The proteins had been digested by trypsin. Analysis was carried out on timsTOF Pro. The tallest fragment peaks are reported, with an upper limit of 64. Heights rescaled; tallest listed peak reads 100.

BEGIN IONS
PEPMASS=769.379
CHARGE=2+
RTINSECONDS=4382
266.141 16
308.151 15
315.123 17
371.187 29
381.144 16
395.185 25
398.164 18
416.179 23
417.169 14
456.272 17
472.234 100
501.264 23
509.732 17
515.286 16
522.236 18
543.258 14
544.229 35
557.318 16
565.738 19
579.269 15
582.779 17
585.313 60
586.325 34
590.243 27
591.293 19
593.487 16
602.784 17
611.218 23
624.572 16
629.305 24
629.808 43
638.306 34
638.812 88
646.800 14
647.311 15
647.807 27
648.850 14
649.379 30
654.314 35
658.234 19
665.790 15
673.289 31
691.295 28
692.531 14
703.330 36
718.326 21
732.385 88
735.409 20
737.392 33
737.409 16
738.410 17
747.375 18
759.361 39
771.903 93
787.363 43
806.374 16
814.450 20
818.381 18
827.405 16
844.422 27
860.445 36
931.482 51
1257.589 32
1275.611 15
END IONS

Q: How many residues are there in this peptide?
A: Residues: 13.

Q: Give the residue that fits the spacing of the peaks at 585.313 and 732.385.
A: The step is 147.072; phenylalanine (F) has residue mass 147.068 and matches it.

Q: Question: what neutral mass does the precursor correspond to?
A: The expression (m/z − 1.00728) × 2 evaluates to 1536.743 Da.

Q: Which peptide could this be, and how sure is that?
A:
1) TLQEIFQAENTIM - confident

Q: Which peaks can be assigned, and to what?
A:
internal LQE 371.187
b4 472.234
b5 585.313
y5-NH3 590.243
b6 732.385
y7 806.374
b7 860.445
b8 931.482
b11-H2O 1257.589
b11 1275.611